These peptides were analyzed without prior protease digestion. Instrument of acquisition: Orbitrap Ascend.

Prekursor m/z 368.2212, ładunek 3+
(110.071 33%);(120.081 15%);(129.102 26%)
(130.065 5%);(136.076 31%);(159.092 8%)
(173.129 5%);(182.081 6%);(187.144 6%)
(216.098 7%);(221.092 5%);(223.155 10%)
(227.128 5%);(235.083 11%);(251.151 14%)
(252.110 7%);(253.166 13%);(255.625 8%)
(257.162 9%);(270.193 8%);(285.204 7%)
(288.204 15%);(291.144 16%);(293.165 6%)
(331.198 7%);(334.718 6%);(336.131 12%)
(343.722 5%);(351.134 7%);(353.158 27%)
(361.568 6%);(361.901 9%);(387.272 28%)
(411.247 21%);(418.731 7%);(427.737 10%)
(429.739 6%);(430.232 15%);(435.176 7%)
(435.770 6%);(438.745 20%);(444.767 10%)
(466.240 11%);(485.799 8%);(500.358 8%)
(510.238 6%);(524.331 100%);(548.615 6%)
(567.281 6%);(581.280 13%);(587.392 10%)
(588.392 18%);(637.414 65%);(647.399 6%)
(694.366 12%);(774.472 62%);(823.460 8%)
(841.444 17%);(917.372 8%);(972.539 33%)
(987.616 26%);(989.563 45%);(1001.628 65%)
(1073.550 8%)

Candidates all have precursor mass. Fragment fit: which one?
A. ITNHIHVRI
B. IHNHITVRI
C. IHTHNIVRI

Final answer: A, ITNHIHVRI. Matching b and y ions: 7 for A, 4 for B and 5 for C.

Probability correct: 99%
Fragment assignments:
| m/z | ion |
|---|---|
| 110.071 | Imm-H |
| 187.144 | a2 |
| 270.193 | y2-H2O |
| 288.204 | y2 |
| 353.158 | TNH internal |
| 387.272 | y3 |
| 466.240 | b4 |
| 524.331 | y4 |
| 637.414 | y5 |
| 774.472 | y6 |
| 972.539 | y8-NH3 |
| 989.563 | y8 |